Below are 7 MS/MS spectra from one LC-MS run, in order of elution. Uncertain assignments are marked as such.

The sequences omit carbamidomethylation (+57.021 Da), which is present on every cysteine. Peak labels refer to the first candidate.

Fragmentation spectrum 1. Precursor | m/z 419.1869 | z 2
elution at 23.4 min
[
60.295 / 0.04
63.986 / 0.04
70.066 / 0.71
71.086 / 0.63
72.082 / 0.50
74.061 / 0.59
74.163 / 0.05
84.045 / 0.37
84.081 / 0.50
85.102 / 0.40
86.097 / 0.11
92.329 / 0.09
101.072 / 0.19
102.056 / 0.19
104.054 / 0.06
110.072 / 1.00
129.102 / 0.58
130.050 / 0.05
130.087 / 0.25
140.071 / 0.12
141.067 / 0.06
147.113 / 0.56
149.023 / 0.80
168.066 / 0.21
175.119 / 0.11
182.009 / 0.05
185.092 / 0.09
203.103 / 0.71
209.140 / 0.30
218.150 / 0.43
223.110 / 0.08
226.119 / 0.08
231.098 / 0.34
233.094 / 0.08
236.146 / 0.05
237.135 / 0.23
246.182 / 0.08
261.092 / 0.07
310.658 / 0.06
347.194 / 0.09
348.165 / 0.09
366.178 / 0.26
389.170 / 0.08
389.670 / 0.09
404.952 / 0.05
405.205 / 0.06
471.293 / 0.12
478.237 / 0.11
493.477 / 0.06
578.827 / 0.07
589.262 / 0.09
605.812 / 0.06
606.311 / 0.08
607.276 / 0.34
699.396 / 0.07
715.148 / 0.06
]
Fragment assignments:
147.113	y1+ +K
218.150	y2+ +A
347.194	y3+ +E
478.237	y4+ +M
607.276	y5+ +E
231.098	b2+ +TE
129.102	y1-H2O+
130.087	y1-NH3+
589.262	y5-H2O+
74.061	a1+
203.103	a2+
84.045	E-H2O immonium
84.081	K-NH3 immonium
102.056	E immonium
104.054	M immonium
Best hit: TEEMEAK, secure, 99%
Intensity explained: 41%
Stretches of unproven order: T1-E2

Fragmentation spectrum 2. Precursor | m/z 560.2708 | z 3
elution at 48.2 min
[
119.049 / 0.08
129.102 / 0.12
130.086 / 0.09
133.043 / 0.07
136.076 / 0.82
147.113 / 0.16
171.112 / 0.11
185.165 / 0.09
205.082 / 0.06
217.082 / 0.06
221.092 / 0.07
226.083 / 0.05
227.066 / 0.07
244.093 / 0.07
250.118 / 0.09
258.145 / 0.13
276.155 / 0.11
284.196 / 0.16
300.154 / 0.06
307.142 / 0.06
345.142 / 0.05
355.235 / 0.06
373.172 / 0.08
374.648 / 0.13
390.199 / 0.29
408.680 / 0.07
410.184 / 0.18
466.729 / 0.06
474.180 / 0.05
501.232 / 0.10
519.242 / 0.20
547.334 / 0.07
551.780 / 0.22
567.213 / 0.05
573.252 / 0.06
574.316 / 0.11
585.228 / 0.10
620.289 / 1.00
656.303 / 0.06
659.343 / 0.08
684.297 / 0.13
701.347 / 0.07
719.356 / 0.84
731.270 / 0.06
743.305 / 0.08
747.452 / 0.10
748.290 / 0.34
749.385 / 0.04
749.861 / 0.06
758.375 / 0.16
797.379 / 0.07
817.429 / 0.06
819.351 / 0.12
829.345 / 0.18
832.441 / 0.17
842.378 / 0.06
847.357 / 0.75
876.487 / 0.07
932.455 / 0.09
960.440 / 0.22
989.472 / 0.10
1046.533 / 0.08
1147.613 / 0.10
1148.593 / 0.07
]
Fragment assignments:
147.113	y1+ +K
276.155	y2+ +E
390.199	y3+ +N
519.242	y4+ +E
620.289	y5+ +T
719.356	y6+ +V
832.441	y7+ +I
1046.533	y9+ +DV
758.375	y14++
221.092	b2+ +YG
748.290	b7+
374.648	b7++
847.357	b8+ +V
960.440	b9+ +I
129.102	y1-H2O+
130.086	y1-NH3+
258.145	y2-H2O+
373.172	y3-NH3+
501.232	y4-H2O+
701.347	y6-H2O+
749.861	y14-NH3++
829.345	b8-H2O+
217.082	internal-TD
226.083	internal-EN-H2O
244.093	internal-EN
345.142	internal-TEN
474.180	internal-TENE
136.076	Y immonium
Best hit: YGSSHTDVIVTENEK, secure, 99%
Intensity explained: 67%
Stretches of unproven order: S3-T6

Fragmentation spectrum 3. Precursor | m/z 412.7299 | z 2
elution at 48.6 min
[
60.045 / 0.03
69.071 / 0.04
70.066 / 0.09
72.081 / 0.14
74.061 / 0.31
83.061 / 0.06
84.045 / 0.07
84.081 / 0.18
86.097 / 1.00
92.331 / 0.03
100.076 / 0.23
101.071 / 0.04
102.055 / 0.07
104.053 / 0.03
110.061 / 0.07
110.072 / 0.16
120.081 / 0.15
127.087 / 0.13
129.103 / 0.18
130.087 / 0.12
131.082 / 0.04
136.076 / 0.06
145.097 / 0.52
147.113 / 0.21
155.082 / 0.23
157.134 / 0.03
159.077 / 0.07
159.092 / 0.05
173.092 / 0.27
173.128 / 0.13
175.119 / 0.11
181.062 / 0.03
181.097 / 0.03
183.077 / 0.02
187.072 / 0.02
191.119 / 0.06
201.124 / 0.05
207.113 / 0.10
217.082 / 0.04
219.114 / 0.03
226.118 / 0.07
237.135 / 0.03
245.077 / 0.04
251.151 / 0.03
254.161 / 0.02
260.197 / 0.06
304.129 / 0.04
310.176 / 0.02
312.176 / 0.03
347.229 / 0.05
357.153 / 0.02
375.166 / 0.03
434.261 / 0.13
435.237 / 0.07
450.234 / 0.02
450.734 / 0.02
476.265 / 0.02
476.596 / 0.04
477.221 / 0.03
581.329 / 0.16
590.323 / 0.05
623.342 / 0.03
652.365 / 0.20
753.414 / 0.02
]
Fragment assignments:
147.113	y1+ +K
260.197	y2+ +L
347.229	y3+ +S
434.261	y4+ +S
581.329	y5+ +F
652.365	y6+ +A
753.414	y7+ +T
173.092	b2+ +AT
129.103	y1-H2O+
130.087	y1-NH3+
155.082	b2-H2O+
226.118	b3-H2O+
145.097	a2+
173.128	internal-SL-CO
191.119	internal-AF-CO
201.124	internal-SL
219.114	internal-AF
60.045	S immonium
74.061	T immonium
84.081	K-NH3 immonium
86.097	L/I immonium
120.081	F immonium
Best hit: ATAFSSLK, secure, 99%
Intensity explained: 65%
Stretches of unproven order: none

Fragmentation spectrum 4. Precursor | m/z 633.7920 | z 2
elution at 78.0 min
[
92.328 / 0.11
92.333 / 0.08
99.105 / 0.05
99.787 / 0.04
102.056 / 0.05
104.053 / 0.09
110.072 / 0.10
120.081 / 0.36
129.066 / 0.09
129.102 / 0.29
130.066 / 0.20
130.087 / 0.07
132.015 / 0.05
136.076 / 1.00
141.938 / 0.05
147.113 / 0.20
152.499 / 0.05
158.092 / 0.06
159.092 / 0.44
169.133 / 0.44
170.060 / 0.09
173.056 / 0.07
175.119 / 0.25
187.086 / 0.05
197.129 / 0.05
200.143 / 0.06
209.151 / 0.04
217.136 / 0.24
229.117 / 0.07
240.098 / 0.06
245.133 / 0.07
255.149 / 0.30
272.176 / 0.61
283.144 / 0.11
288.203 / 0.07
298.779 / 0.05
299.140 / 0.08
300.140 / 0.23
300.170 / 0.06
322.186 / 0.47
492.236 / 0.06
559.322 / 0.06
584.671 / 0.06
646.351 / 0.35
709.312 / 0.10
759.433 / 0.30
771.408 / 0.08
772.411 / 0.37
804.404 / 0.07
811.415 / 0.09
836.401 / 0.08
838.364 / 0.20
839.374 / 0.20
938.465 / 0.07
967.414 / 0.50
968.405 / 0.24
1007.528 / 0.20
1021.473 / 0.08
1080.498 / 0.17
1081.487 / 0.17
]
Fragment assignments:
175.119	y1+ +R
322.186	y2+ +F
709.312	y6+
838.364	y7+ +E
967.414	y8+ +E
1080.498	y9+ +L
300.170	b2+ +WL
158.092	y1-NH3+
272.176	a2+
102.056	E immonium
120.081	F immonium
159.092	W immonium
839.374	y7+ isotope
Best hit: WLEESANDFR, secure, 99%
Intensity explained: 34%
Stretches of unproven order: S5-D8

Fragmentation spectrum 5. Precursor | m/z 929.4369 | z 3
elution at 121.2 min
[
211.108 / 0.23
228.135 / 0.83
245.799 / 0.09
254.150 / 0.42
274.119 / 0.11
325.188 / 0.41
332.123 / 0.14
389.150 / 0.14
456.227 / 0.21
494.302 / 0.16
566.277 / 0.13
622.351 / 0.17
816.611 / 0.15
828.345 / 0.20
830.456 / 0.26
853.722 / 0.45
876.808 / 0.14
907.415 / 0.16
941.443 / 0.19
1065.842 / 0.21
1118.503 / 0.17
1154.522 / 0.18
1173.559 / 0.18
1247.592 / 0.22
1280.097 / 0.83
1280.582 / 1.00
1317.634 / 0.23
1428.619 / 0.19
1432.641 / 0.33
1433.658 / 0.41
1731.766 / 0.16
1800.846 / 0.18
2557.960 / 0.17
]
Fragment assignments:
494.302	y4+
622.351	y5+ +Q
830.456	y7+ +AH
566.277	y9++ +WD
1317.634	y11+ +AD
1432.641	y12+ +D
1280.097	y22++
853.722	y22+++
228.135	b2+ +VQ
325.188	b3+ +P
211.108	b2-NH3+
254.150	internal-PGV
389.150	internal-MQE
456.227	internal-PGVAM
Best hit: VQPGVAMQEDLWDADWDAHQSLFK, probable, 90%
Intensity explained: 53%
Stretches of unproven order: V1-Q2, G4-W12, A14-D15, W16-D17, A18-H19, S21-K24

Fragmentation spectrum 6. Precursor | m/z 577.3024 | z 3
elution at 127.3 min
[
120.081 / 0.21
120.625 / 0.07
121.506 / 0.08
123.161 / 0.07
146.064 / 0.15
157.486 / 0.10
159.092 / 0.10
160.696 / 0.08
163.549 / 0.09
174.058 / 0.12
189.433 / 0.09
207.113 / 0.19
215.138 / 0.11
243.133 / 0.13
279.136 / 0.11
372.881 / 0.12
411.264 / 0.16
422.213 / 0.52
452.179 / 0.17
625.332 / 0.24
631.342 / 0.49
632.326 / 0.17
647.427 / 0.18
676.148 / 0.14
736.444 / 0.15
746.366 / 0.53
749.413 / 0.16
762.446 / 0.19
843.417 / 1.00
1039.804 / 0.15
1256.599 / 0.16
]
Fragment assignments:
631.342	y6+
746.366	y7+ +D
843.417	y8+ +P
422.213	y8++
243.133	b2+ +LE
625.332	b5-H2O+
215.138	a2+
159.092	W immonium
Best hit: LEWLTLMPDAANLDK, probable, 90%
Intensity explained: 50%
Stretches of unproven order: L1-E2, W3-M7, A10-K15

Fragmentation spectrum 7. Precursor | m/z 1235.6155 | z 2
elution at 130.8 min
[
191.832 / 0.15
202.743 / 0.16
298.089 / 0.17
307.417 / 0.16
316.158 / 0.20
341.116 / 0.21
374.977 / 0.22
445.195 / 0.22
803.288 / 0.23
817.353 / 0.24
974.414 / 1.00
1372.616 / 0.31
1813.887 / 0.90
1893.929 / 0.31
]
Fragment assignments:
974.414	y9+
1813.887	y17+
445.195	b4+
Best hit: ESLDVIPVAQLLSMPSDQDNNGK, uncertain, 60% / something unlisted, uncertain, 40%

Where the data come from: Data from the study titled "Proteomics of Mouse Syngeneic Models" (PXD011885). This one is from Mus musculus. Lysis in 100 mM sodium carbonate; 20,000 g pellet as membrane fraction solubilised in RIPA; FASP digestion with trypsin/LysC; nano-LC C18 EASY-Spray column on Q Exactive, label-free (LFQ). The sample: strain: LLCsr; tumor type: lung cancer; extract: membrane-enriched fraction. Peptides were produced with trypsin as the protease. Mass spectrometer: Q Exactive. Fragmentation method: HCD.